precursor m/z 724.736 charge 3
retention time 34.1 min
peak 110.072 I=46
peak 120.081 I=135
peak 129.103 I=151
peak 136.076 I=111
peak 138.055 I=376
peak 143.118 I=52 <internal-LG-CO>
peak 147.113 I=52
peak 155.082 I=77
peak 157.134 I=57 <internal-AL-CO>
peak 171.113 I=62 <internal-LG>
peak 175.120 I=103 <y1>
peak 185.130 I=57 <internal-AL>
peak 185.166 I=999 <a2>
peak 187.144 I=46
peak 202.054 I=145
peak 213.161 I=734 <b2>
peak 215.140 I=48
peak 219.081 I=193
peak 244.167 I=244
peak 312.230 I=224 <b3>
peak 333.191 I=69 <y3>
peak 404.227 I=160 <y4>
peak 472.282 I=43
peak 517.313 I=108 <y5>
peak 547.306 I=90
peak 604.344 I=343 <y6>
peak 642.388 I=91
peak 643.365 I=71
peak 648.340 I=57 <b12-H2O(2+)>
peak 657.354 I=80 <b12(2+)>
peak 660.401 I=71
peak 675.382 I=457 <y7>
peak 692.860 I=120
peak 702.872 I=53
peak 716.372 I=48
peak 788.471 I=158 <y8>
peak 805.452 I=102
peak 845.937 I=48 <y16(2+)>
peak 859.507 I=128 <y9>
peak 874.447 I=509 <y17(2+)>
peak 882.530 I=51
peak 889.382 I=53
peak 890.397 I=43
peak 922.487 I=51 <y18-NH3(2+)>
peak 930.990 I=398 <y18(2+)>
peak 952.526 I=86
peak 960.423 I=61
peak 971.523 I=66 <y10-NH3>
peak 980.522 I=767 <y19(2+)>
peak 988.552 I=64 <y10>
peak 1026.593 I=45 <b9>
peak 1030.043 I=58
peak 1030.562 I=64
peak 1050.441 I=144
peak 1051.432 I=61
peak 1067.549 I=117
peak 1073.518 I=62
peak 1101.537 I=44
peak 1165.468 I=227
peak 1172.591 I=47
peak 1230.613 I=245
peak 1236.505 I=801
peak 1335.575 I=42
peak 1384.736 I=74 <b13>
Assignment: LVVLGMREQGTEALASLAASR - firm
Calculated monoisotopic mass: 2171.1732 Da
Intensity explained: 56%
Backbone bonds with an ion: 14 of 20
Precursor neutral mass: 2171.186 Da
Residues the ladder does not order: L1-V2, M6-Q9, G10-T11, A19-S20
Probable second peptide in the scan: AM(+15.99)YDFYGIEVPK (2+, m/z 724.84): y1 147.113, b2 219.081, y2 244.167, y4 472.282, y6 642.388, y7 805.452, y8 952.526, y9 1067.549, y10 1230.613

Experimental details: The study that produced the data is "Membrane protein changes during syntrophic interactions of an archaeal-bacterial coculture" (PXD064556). Species in the dataset: Nitratidesulfovibrio vulgaris str. Hildenborough and Methanococcus maripaludis S2. Experimental condition: material: whole cells; medium: CCMA medium, anaerobic, 37 °C; time: stationary phase. The protease here was trypsin. Fragmentation by HCD; spectra measured on Orbitrap Exploris 480.